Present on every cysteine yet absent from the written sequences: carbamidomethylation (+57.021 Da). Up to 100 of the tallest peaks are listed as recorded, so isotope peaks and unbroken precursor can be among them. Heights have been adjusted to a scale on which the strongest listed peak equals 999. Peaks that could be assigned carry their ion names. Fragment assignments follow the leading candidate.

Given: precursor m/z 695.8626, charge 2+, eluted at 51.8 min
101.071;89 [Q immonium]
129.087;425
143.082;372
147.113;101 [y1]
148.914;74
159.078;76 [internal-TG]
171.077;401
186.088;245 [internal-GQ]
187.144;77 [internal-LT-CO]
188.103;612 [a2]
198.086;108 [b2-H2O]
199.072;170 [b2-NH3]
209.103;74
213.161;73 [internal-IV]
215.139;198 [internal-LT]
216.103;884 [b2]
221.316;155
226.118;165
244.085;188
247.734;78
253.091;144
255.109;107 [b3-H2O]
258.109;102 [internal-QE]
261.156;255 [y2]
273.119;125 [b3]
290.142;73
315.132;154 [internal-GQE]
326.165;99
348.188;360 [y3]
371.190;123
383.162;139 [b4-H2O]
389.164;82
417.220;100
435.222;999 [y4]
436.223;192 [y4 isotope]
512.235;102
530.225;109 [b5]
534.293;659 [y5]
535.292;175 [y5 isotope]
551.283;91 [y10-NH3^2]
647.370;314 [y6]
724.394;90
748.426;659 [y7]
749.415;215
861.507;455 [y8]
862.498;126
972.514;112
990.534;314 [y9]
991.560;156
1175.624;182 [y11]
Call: NTGQELTIVSSNK
Confidence in the match: 0.99
Modified residues: none | Chemical formula: C57H99N17O23 | Theoretical neutral mass: 1389.7100 Da | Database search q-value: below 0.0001 | Observed mass: 1389.711 Da

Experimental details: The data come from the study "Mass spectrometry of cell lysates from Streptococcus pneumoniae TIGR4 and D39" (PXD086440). Organisms in this study: Streptococcus pneumoniae TIGR4 and Streptococcus pneumoniae D39. Sample conditions: strain: TIGR4; genotype: wild type; material: cell lysate; extract: size-exclusion fractions 4-5, >10 kDa, SDS-PAGE band. Digestion: trypsin. The experiment used Q Exactive HF as its mass spectrometer.